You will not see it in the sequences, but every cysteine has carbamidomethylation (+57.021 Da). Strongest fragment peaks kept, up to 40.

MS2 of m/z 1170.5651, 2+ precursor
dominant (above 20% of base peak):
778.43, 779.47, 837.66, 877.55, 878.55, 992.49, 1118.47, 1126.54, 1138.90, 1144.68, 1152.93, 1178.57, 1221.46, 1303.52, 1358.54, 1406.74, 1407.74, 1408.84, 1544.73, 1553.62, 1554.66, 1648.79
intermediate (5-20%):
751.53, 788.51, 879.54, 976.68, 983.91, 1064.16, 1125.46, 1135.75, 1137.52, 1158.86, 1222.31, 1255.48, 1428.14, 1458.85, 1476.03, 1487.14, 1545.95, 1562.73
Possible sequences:
  SVTIGDTLFDIWDVGGSELCR	90%
Chemical formula: C102H158N26O35S | Calculated mass: 2339.1104 Da | Precursor error: +2.3 ppm | Backbone bonds with an ion: 6 of 20 | Precursor neutral mass: 2339.116 Da
Assigned peaks: 778.43 -> y7; 877.55 -> y8; 992.49 -> y9; 1178.57 -> y10; 1406.74 -> y12; 1553.62 -> y13; 1562.73 -> b14; 1648.79 -> y14-H2O; 1144.68 -> b11-H2O; 1544.73 -> b14-H2O; 779.47 -> y7 isotope; 878.55 -> y8 isotope; 1554.66 -> y13 isotope

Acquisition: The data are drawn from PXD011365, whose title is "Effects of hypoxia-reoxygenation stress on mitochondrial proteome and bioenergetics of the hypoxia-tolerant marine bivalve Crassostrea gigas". The sample was prepared from Magallana gigas. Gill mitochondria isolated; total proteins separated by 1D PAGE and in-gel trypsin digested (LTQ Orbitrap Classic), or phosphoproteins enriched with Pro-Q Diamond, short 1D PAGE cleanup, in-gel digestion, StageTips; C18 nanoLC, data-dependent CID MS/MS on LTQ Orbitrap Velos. Experimental condition: material: gill mitochondria; extract: phosphoprotein-enriched mitochondrial proteins. Proteins were digested with trypsin. Fragment tolerance: 0.5 m/z.